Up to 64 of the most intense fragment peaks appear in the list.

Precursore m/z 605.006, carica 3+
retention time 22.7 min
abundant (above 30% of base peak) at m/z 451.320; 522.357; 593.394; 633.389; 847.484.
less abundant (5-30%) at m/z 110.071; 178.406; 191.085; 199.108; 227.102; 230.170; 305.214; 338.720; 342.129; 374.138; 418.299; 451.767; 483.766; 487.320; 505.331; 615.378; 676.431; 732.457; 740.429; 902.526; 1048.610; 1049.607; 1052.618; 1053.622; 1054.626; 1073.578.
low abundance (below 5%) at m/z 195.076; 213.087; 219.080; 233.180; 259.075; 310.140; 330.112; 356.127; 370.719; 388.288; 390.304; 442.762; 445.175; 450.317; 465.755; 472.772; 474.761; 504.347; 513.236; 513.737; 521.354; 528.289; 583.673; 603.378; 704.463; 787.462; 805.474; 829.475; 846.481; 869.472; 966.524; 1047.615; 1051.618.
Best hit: [+304.2071]-LSQVDPEM[+15.9949]AAK[+304.2071] (99%)
PTMs: a TMTpro tag on the N-terminus, oxidation on M8 and a TMTpro tag on K11; Monoisotopic mass: 1811.9948 Da; Intensity explained: 78%; Bonds covered: 10 of 10; Protein match: tRNA dimethylallyltransferase (TRIT1, Q9H3H1); Protein positions: 166-176
Peak annotations: 191.085 [int(M[+15.9949]A-CO)], 199.108 [int(PE-CO)], 213.087 [int(DP)], 219.080 [int(M[+15.9949]A)], 227.102 [int(PE)], 305.214 [tag ion], 338.720 [y4-CH4SO++], 342.129 [int(DPE)], 356.127 [int(PEM[+15.9949]-H2O)], 370.719 [y4++], 374.138 [int(PEM[+15.9949])], 390.304 [a1], 418.299 [b1], 445.175 [int(PEM[+15.9949]A)], 451.320 [y1], 451.767 [y6-CH4SO++], 474.761 [y6-H2O++], 483.766 [y6++], 487.320 [b2-H2O], 504.347 [y2-H2O], 505.331 [b2], 522.357 [y2], 583.673 [parent-CH4SO+++], 593.394 [y3], 615.378 [b3-H2O], 633.389 [b3], 676.431 [y4-CH4SO], 704.463 [a4], 732.457 [b4], 740.429 [y4], 805.474 [y5-CH4SO], 829.475 [b5-H2O], 847.484 [b5], 869.472 [y5], 902.526 [y6-CH4SO], 966.524 [y6], 1073.578 [b7]

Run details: Organism(s): Homo sapiens. The digesting enzyme was trypsin. Fragmentation by HCD; spectra measured on Orbitrap Fusion Lumos.